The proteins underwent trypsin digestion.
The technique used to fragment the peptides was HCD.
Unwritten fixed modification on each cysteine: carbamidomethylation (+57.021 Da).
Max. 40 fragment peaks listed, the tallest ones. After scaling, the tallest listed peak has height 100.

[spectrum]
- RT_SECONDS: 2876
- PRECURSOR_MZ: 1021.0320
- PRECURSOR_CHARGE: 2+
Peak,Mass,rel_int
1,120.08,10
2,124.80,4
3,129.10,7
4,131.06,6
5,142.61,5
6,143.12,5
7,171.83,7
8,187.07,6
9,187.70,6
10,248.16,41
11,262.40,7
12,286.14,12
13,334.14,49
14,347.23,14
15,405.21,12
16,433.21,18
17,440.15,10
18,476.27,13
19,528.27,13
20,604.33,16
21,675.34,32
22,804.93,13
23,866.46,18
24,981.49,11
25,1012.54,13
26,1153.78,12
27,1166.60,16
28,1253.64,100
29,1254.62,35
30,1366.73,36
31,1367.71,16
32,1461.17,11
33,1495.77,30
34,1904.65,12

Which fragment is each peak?
248.16 y2, 347.23 y3, 476.27 y4, 604.33 y5, 866.46 y7, 981.49 y8, 1166.60 y10, 1253.64 y11, 1366.73 y12, 1495.77 y13, 804.93 y14^2, 334.14 b3, 433.21 b4, 675.34 b6, 129.10 y1-H2O, 405.21 a4, 187.07 internal GE, 286.14 internal GEV, 120.08 immonium F

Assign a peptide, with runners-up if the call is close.
FGEVLEISGKDYVQEVTK
Conf.: firm

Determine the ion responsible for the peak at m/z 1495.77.
m/z: 1495.77 | Ion: y13 | Description: the last 13 residues (EISGKDYVQEVTK), charge 1+